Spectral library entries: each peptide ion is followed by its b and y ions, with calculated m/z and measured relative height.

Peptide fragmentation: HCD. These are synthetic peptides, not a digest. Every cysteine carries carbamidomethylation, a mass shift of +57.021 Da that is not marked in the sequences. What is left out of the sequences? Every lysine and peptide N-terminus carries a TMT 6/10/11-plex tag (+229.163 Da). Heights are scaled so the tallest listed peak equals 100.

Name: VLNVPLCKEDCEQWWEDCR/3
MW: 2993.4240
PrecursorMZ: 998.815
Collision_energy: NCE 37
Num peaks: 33
175.119 18 y1
329.239 50 b1
335.150 100 y2
442.323 20 b2
450.177 10 y3
556.366 58 b3
579.219 5 y4
655.434 28 b4
691.933 3 b8++
752.487 1 b5
756.455 8 b9++
765.298 8 y5
813.968 16 b10++
865.571 3 b6
893.983 2 b11++
951.378 7 y6
958.505 7 b12++
985.422 2 y12++
1022.534 15 b13++
1025.602 2 b7
1065.438 3 y13++
1079.436 6 y7
1115.574 5 b14++
1170.506 21 y15++
1208.479 1 y8
1220.040 3 y16++
1273.135 2 b16++
1277.062 4 y17++
1330.648 6 b17++
1333.604 6 y18++
1368.510 13 y9
1410.663 2 b18++
1612.579 3 y11

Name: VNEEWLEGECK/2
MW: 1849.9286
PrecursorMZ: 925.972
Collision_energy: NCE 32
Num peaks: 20
329.239 70 b1
376.276 50 y1
443.282 30 b2
536.306 60 y2
572.324 50 b3
665.349 10 y3
701.367 100 b4
722.370 100 y4
851.413 60 y5
887.446 70 b5
964.497 60 y6
1000.530 50 b6
1129.573 50 b7
1150.576 60 y7
1186.594 20 b8
1279.619 30 y8
1315.637 30 b9
1408.662 10 y9
1475.667 10 b10
1522.704 50 y10

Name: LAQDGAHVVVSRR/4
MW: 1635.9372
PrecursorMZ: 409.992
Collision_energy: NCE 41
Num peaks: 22
175.119 56 y1
259.164 4 y4++
284.844 18 y7+++
308.523 2 y8+++
308.698 21 y5++
327.530 1 y9+++
331.220 2 y2
343.254 100 b1
358.232 40 y6++
414.291 88 b2
418.252 16 y3
426.762 15 y7++
462.280 4 y8++
490.791 15 y9++
517.320 13 y4
542.350 24 b3
548.305 3 y10++
616.389 19 y5
657.377 23 b4
714.398 15 b5
715.457 8 y6
785.435 7 b6

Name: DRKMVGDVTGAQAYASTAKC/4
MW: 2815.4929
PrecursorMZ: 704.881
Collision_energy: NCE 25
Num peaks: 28
179.048 11 y1
304.175 2 y3++
354.699 3 y4++
398.215 7 y5++
433.734 4 y6++
515.265 5 y7++
536.306 42 y2
572.987 36 b12+++
596.666 100 b13+++
607.344 36 y3
630.860 5 b7++
651.021 64 b14+++
674.700 92 b15+++
703.710 26 b16+++
708.391 23 y4
737.393 5 b17+++
761.072 2 b18+++
794.948 7 b11++
795.423 47 y5
858.977 16 b12++
866.460 24 y6
880.158 7 b19+++
894.496 48 b13++
976.027 13 b14++
1011.546 15 b15++
1029.524 6 y7
1055.062 4 b16++
1100.561 3 y8

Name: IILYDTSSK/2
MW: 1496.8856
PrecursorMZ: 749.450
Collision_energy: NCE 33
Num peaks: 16
343.254 100 b1
376.276 20 y1
456.338 75 b2
463.308 16 y2
550.340 19 y3
569.422 58 b3
651.387 73 y4
732.486 21 b4
766.414 38 y5
847.513 46 b5
929.478 47 y6
948.560 7 b6
1035.592 4 b7
1042.562 44 y7
1122.624 3 b8
1155.646 49 y8

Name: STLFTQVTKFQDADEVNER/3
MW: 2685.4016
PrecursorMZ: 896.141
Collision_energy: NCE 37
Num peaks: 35
175.119 69 y1
304.162 10 y2
317.202 38 b1
418.204 7 y3
418.250 42 b2
517.273 35 y4
531.334 58 b3
646.315 100 y5
678.402 41 b4
732.945 34 b9++
761.342 7 y6
779.450 21 b5
790.399 10 y11++
806.479 15 b10++
832.380 78 y7
840.923 14 y12++
870.508 9 b11++
907.509 28 b6
928.022 41 b12++
947.406 17 y8
954.487 4 y14++
963.540 3 b13++
1005.010 8 y15++
1006.577 15 b7
1021.054 26 b14++
1075.465 11 y9
1078.545 8 y16++
1085.575 13 b15++
1107.625 8 b8
1135.109 7 b16++
1185.611 4 y18++
1192.131 3 b17++
1222.533 17 y10
1256.652 8 b18++
1680.839 2 y12

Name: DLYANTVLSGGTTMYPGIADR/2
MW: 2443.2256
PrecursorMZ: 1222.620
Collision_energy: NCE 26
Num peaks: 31
175.119 59 y1
290.146 6 y2
345.197 31 b1
361.183 20 y3
458.281 30 b2
474.267 2 y4
531.289 5 y5
621.345 44 b3
628.341 100 y6
692.382 33 b4
791.405 31 y7
806.425 22 b5
907.472 20 b6
922.445 8 y8
1006.541 42 b7
1023.493 7 y9
1119.625 38 b8
1124.541 4 y10
1181.562 8 y11
1206.657 22 b9
1238.583 21 y12
1263.678 3 b10
1320.700 3 b11
1325.615 22 y13
1421.747 3 b12
1438.699 17 y14
1537.768 4 y15
1638.816 2 y16
1653.836 3 b14
1752.859 2 y17
1816.899 5 b15

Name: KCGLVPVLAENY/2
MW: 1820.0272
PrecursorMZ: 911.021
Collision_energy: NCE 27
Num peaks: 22
182.081 5 y1
296.124 16 y2
425.167 4 y3
496.204 5 y4
557.346 5 b6++
587.428 5 b1
606.881 64 b7++
609.288 8 y5
663.423 87 b8++
698.941 72 b9++
747.459 1 b2
763.462 100 b10++
804.480 1 b3
805.409 40 y7
820.484 68 b11++
904.477 3 y8
917.564 18 b4
1016.633 78 b5
1212.754 13 b7
1325.838 9 b8
1396.875 6 b9
1525.918 4 b10

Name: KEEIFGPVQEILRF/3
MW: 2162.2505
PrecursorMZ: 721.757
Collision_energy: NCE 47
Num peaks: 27
166.086 2 y1
294.218 9 b1++
322.187 8 y2
358.739 38 b2++
423.260 100 b3++
435.271 5 y3
479.802 23 b4++
548.355 12 y4
553.337 19 b5++
581.847 55 b6++
587.428 11 b1
630.374 8 b7++
677.398 5 y5
679.908 7 b8++
716.471 10 b2
743.937 2 b9++
805.457 11 y6
845.513 18 b3
904.525 5 y7
921.542 2 b12++
958.597 6 b4
1001.578 4 y8
1058.599 13 y9
1105.666 4 b5
1162.687 5 b6
1205.668 5 y10
1318.752 3 y11

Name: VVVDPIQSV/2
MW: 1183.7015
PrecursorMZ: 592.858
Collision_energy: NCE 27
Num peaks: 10
118.086 7 y1
205.118 28 y2
329.239 5 b1
333.177 25 y3
428.307 5 b2
527.375 12 b3
642.402 81 b4
739.455 29 b5
852.539 100 b6
980.598 25 b7

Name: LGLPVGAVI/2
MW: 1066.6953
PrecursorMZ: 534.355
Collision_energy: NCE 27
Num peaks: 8
132.102 5 y1
231.170 23 y2
513.360 17 b3
555.350 2 y6
709.481 11 b5
766.502 41 b6
837.540 100 b7
936.608 9 b8